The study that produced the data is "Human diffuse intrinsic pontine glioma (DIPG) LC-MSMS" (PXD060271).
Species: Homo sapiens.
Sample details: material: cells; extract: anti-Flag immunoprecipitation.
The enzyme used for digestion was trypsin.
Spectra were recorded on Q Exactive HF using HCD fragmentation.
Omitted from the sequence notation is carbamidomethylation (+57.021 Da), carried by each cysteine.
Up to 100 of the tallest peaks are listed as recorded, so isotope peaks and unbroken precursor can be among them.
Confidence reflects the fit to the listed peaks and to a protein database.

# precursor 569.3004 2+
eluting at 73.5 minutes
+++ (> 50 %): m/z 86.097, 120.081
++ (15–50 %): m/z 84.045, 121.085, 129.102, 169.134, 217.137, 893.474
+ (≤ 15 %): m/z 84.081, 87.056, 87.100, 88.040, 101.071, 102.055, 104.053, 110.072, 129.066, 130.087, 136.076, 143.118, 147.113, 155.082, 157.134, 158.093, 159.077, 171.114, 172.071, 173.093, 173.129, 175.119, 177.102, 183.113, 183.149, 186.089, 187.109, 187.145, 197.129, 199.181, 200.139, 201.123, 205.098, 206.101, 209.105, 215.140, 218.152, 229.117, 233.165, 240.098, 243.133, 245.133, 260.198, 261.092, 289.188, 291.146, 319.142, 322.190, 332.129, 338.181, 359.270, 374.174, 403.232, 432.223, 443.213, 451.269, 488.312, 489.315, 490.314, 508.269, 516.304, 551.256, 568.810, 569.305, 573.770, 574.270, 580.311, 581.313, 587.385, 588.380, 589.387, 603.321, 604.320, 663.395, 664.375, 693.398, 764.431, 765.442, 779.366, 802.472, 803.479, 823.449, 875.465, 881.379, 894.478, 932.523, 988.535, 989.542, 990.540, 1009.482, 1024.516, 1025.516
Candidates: {"IMEAIELYR": 0.99}
PTMs: none
Elemental formula: C51H84N12O15S
Theoretical neutral mass: 1136.5900 Da
Error: -3.3 ppm
Explained intensity: 42%
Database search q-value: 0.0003
Taxon: Homo sapiens
Observed mass: 1136.586 Da
Order taken from the database: none
Peak identities: 84.045 [imm(E-H2O)], 86.097 [imm(L/I)], 87.100 [imm(L/I) 13C], 102.055 [imm(E)], 104.053 [imm(M)], 136.076 [imm(Y)], 158.093 [y1-NH3], 175.119 [y1], 217.137 [a2], 245.133 [b2], 332.129 [int(MEA)], 338.181 [y2], 374.174 [b3], 443.213 [int(EAIE)], 451.269 [y3], 569.305 [prec++], 580.311 [y4], 581.313 [y4 13C], 693.398 [y5], 764.431 [y6], 875.465 [y7-H2O], 893.474 [y7], 894.478 [y7 13C], 1024.516 [y8], 1025.516 [y8 13C]